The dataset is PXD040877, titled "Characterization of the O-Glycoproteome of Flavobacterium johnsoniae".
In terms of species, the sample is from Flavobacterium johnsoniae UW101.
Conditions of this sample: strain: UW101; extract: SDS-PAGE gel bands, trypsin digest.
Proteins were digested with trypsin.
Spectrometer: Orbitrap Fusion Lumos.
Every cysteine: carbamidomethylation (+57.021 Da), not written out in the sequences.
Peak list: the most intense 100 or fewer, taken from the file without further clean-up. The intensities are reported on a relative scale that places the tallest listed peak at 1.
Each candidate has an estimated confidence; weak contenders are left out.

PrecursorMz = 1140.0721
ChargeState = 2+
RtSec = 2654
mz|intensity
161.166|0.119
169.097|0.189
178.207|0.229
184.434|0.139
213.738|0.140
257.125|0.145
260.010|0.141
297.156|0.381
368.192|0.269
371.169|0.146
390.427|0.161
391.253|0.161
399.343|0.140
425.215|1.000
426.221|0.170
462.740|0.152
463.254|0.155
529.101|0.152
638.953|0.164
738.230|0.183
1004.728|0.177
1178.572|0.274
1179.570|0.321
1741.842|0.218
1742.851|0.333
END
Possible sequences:
1) [Delta:H(2)C(2)]-AAQAGIPAFFTPAGYGTEVAEGK | 0.40
2) something else | 0.60
Observed mass: 2278.130 Da
Assignments: 169.097 -> b2; 257.125 -> int(QAG); 297.156 -> b3; 368.192 -> b4; 425.215 -> b5; 426.221 -> b5 M+1; 1178.572 -> y12; 1179.570 -> y12 M+1; 1741.842 -> y17; 1742.851 -> y17 M+1